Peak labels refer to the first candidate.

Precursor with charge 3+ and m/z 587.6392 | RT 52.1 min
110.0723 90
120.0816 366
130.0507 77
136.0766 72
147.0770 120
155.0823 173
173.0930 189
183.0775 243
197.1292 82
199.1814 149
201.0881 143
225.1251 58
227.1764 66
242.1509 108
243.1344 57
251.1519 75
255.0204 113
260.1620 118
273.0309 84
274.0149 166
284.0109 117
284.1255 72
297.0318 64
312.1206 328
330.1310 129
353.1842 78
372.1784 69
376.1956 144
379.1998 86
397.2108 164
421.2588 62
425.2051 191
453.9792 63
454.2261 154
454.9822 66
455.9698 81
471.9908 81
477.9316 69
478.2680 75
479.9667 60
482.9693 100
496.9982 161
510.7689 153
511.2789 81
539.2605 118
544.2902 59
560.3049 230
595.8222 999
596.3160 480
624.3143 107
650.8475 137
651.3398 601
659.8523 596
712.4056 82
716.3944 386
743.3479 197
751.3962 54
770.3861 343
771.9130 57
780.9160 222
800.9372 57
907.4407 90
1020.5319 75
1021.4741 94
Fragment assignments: 147.0770: y1+ | 260.1620: y2+ | 544.2902: y4+ | 770.3861: y6+ | 907.4407: y7+ | 454.2261: y7++ | 1020.5319: y8+ | 510.7689: y8++ | 560.3049: y9++ | 595.8222: y10++ | 659.8523: y11++ | 716.3944: y12++ | 477.9316: y12+++ | 780.9160: y13++ | 201.0881: b2+ | 330.1310: b3+ | 130.0507: y1-NH3+ | 242.1509: y2-H2O+ | 243.1344: y2-NH3+ | 650.8475: y11-H2O++ | 651.3398: y11-NH3++ | 771.9130: y13-H2O++ | 183.0775: b2-H2O+ | 312.1206: b3-H2O+ | 425.2051: b4-H2O+ | 173.0930: a2+ | 251.1519: internal LH | 421.2588: internal AVLH | 624.3143: internal PEFHI | 110.0723: Imm-H | 120.0816: Imm-F | 478.2680: y12+++ M+1
Candidate: EAELQAVLHPEFHIQ 99%
PTMs: none; Elemental formula: C80H121N21O24; Precursor mass error: +3.7 ppm; Bonds covered: 11 of 14; Source protein: FAST kinase domain-containing protein 4 (TBRG4, Q969Z0); Position in protein: 424-438; Order not fixed by the main ion series: E1-A2, P10-E11, F12-H13

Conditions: Derived from Homo sapiens. Fragmentation | HCD.